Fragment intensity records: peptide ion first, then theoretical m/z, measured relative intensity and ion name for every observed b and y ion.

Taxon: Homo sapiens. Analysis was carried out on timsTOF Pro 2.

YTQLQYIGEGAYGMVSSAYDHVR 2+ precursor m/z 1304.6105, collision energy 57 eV
* mass 411.25, height 0.58, ion y3
* mass 797.38, height 0.59, ion b6
* mass 847.41, height 1.00, ion y7
* mass 910.47, height 0.86, ion b7
* mass 934.44, height 0.69, ion y8
* mass 1096.53, height 0.73, ion b9
* mass 1221.57, height 0.74, ion y11
* mass 1384.63, height 0.33, ion y12
* mass 1698.75, height 0.08, ion y16

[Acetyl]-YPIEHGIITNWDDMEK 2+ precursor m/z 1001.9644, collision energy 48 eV
* mass 276.16, height 0.55, ion y2
* mass 407.20, height 0.83, ion y3
* mass 522.22, height 0.50, ion y4
* mass 637.25, height 1.00, ion y5
* mass 739.34, height 0.33, ion b6
* mass 823.33, height 0.32, ion y6
* mass 937.37, height 0.54, ion y7
* mass 1038.42, height 0.18, ion y8
* mass 1458.67, height 0.20, ion y12

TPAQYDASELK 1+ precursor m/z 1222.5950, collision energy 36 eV
* mass 547.31, height 1.00, ion y5
* mass 825.40, height 0.90, ion y7
* mass 834.36, height 0.82, ion b8
* mass 963.41, height 0.86, ion b9
* mass 1024.49, height 0.45, ion y9
* mass 1076.49, height 0.43, ion b10

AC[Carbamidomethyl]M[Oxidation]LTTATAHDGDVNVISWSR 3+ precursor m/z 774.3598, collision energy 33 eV
* mass 492.19, height 0.30, ion b4
* mass 747.41, height 0.33, ion y6
* mass 778.88, height 1.00, ion y14^2
* mass 814.39, height 0.64, ion y15^2
* mass 861.46, height 0.59, ion y7
* mass 864.92, height 0.71, ion y16^2
* mass 915.44, height 0.63, ion y17^2
* mass 971.98, height 0.79, ion y18^2
* mass 1045.50, height 0.48, ion y19^2
* mass 1132.57, height 0.12, ion y10